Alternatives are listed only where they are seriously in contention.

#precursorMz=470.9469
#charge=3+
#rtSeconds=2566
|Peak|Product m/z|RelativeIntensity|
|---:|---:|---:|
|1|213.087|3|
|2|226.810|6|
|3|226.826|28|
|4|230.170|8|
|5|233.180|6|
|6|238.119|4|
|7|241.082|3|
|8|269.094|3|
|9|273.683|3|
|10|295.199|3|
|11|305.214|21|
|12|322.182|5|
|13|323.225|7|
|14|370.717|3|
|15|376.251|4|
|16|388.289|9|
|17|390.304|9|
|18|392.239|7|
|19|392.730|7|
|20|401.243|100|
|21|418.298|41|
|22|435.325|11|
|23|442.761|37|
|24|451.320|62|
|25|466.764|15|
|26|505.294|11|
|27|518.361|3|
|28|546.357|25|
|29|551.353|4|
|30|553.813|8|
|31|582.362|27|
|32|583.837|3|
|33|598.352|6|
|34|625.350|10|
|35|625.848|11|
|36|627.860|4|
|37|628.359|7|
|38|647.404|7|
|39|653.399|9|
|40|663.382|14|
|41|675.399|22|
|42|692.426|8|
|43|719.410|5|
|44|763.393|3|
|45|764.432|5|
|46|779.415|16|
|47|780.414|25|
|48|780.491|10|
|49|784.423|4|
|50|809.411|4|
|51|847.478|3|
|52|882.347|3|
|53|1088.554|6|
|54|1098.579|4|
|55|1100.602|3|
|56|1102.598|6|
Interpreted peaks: 451.320 = y1 +K(tmtpro) | 582.362 = y2 +M | 418.298 = b1 +(tmtpro)-L | 546.357 = b2 +Q | 675.399 = b3 +E | 719.410 = y4-NH3 | 390.304 = a1 | 518.361 = a2 | 647.404 = a3 | 305.214 = intact tag
Peptide candidates:
* (tmtpro)-LQEPGMK(tmtpro) (confidence 95%)
Modified residues: a TMTpro tag on the N-terminus and a TMTpro tag on K7; Cleavages seen: 5 of 6; Protein: Pullulanase (amyX, Q6MNL9); Position in protein: 754-760; Protein's organism: Bdellovibrio bacteriovorus; Stretches of unproven order: P4-G5

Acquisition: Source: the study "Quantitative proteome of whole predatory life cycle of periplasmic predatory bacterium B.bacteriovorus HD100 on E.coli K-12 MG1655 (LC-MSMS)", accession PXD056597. Organism(s): Bdellovibrio bacteriovorus HD100. Sample details: strain: HD100 and K-12 MG1655; material: cell pellet; genotype: wild type; medium: Ca/HEPES buffer. Protease used: trypsin. Which instrument? Orbitrap Fusion Lumos.